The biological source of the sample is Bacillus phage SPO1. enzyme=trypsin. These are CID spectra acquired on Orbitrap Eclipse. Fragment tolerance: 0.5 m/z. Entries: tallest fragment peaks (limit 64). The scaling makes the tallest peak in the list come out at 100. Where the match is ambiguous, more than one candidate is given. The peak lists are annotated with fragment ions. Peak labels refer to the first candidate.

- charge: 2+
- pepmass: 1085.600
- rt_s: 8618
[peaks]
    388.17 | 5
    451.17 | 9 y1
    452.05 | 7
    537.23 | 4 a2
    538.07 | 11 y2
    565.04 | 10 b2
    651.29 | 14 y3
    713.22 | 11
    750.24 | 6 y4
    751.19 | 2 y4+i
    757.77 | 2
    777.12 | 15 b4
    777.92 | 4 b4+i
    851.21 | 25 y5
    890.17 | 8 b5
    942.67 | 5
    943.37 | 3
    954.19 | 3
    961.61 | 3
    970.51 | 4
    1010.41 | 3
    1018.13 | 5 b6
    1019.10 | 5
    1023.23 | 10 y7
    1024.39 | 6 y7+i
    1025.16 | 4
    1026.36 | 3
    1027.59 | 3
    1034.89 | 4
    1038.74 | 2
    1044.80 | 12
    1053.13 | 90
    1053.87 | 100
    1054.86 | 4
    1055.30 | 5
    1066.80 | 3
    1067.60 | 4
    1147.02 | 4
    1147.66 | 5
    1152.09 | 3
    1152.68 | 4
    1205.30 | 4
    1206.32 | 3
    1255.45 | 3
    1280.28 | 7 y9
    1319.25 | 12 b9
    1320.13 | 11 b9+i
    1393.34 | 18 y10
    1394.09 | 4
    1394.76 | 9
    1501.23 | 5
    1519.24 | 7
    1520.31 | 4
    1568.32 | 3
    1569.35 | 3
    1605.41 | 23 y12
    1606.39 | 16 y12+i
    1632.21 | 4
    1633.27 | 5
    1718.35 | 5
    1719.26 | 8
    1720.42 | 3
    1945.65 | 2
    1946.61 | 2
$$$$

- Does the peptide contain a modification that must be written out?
  Yes, specifically a TMTpro tag on the N-terminus, oxidation on M1 and a TMTpro tag on K14.

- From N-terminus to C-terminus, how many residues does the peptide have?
  Length: 14 residues.

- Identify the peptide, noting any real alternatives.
  1) [+304.2071]-M[+15.9949]LPDLQEGDTVLSK[+304.2071] (firm)

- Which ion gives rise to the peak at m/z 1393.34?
  The ion at m/z 1393.34 is y10, corresponding to the last 10 residues (LQEGDTVLSK), charge 1+.

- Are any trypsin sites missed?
  No missed cleavages.